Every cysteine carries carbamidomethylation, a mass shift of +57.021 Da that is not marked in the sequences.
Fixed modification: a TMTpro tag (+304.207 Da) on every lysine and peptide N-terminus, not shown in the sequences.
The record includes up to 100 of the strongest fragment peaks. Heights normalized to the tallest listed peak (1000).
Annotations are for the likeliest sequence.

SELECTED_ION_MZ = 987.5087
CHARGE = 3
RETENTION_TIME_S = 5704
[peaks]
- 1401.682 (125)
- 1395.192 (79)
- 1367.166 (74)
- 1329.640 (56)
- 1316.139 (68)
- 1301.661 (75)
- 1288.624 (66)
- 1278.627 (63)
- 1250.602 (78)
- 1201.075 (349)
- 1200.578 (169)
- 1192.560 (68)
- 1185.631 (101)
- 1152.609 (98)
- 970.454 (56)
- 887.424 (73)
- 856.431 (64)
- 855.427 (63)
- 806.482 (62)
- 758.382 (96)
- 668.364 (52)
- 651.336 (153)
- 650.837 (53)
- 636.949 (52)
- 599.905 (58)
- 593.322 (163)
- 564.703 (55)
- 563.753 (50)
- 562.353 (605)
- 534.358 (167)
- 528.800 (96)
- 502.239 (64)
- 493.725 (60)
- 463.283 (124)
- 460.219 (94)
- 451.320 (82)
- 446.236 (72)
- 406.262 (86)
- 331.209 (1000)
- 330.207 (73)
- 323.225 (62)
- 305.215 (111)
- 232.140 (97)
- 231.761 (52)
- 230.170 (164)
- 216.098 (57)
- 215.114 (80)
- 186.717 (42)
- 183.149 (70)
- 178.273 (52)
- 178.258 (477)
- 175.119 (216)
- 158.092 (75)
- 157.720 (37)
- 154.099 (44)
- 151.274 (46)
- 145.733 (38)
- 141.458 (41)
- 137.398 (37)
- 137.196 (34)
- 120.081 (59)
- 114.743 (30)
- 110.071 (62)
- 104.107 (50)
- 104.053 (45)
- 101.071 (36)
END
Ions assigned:
175.12 y1 +R
232.14 y2 +G
331.21 y3 +V
446.24 y4 +D
528.80 y9^2+
1185.63 y10 +E
593.32 y10^2+
650.84 y11^2+ +D
855.43 y14^2+ +FFD
406.26 b1 +T
463.28 b2 +G
562.35 b3 +V
806.48 b5 +PF
1152.61 b8 +SQM
158.09 y1-17
215.11 y2-17
534.36 a3
216.10 SQ internal
460.22 PFSQ internal
101.07 immonium Q
104.05 immonium M
120.08 immonium F
305.22 whole tag
Putative peptide: TGVPFSQMVFFDDENRNIIDVGR - 90%
Molecular formula: C125[13C]7H203N33[15N]2O40S | Share of listed intensity explained: 50% | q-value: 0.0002 | Protein: Magnesium-dependent phosphatase 1 (Mdp1, Q9D967) | Measured neutral mass: 2959.504 Da | Order not fixed by the main ion series: P4-F5, S6-M8, F10-D12, N15-I19

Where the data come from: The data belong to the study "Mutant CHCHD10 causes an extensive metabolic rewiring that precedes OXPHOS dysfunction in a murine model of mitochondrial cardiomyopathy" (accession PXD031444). Sample species: Mus musculus. Sample details: material: heart. Protein digestion was performed with trypsin. Acquisition: HCD on Orbitrap Fusion Lumos.